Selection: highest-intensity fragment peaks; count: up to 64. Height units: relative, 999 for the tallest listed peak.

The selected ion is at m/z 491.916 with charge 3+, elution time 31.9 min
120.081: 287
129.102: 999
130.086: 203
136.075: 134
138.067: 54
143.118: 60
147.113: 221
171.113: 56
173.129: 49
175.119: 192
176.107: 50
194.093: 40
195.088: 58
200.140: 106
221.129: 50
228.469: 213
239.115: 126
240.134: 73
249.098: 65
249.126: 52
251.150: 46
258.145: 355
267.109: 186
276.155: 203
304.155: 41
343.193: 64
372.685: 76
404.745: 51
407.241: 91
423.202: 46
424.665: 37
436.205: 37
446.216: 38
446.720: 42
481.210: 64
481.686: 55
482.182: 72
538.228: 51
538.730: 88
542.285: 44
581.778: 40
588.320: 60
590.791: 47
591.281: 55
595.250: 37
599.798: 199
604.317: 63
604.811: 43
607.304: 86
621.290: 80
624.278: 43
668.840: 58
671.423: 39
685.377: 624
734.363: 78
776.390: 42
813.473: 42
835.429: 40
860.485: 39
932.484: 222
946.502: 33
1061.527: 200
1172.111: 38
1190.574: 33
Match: HEGVYRELVDEK [0.99]
Modifications: none
Molecular formula: C64H100N18O22
Theoretical neutral mass: 1472.7260 Da
Explained intensity: 43%
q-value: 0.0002
Organism: Homo sapiens
Neutral mass: 1472.726 Da
Peak assignments:
120.081: 287 (?)
129.102: 999 (y1-H2O)
130.086: 203 (y1-NH3)
136.075: 134 (imm(Y))
138.067: 54 (?)
143.118: 60 (?)
147.113: 221 (y1)
171.113: 56 (?)
173.129: 49 (?)
175.119: 192 (?)
176.107: 50 (?)
194.093: 40 (?)
195.088: 58 (?)
200.140: 106 (?)
221.129: 50 (?)
228.469: 213 (?)
239.115: 126 (a2)
240.134: 73 (?)
249.098: 65 (b2-H2O)
249.126: 52 (?)
251.150: 46 (?)
258.145: 355 (y2-H2O)
267.109: 186 (b2)
276.155: 203 (y2)
304.155: 41 (?)
343.193: 64 (?)
372.685: 76 (?)
404.745: 51 (?)
407.241: 91 (?)
423.202: 46 (b4)
424.665: 37 (?)
436.205: 37 (b7^2)
446.216: 38 (?)
446.720: 42 (?)
481.210: 64 (?)
481.686: 55 (?)
482.182: 72 (?)
538.228: 51 (?)
538.730: 88 (?)
542.285: 44 (b9^2)
581.778: 40 (?)
588.320: 60 (?)
590.791: 47 (b10-H2O^2)
591.281: 55 (b10-NH3^2)
595.250: 37 (?)
599.798: 199 (b10^2)
604.317: 63 (y10^2)
604.811: 43 (?)
607.304: 86 (?)
621.290: 80 (?)
624.278: 43 (?)
668.840: 58 (y11^2)
671.423: 39 (?)
685.377: 624 (?)
734.363: 78 (?)
776.390: 42 (?)
813.473: 42 (?)
835.429: 40 (?)
860.485: 39 (?)
932.484: 222 (?)
946.502: 33 (?)
1061.527: 200 (?)
1172.111: 38 (?)
1190.574: 33 (?)

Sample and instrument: The sample originates from Homo sapiens. Recorded for this sample: strain: HEK-293T; material: nuclear extract; extract: mNeonGreen-Trap immunoprecipitation. Digestion enzyme: trypsin. Fragmentation was carried out by HCD, with Orbitrap Exploris 480 as the instrument.